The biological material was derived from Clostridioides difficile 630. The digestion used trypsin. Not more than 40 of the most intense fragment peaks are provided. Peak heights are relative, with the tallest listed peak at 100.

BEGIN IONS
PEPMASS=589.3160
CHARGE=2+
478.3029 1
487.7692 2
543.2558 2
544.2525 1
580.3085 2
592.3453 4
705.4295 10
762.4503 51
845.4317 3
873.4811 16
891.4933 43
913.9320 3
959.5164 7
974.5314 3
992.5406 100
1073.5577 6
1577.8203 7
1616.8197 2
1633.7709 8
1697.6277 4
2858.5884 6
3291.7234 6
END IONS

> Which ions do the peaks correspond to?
[(992.54, "y9"), (762.45, "y7"), (891.49, "y8"), (873.48, "y8-H2O"), (705.43, "y6"), (592.35, "y5"), (974.53, "y9-H2O"), (487.77, "y9-H2O++"), (580.31, "precursor-H2O++"), (478.30, "y4")]

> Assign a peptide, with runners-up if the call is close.
NATEGINFLAK, almost certain

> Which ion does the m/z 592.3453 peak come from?
m/z: 592.3453 | Ion: y5 | Description: the last 5 residues (NFLAK), charge 1+

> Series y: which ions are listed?
y4, y5, y6, y7, y8 and y9.

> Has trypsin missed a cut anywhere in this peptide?
No missed sites.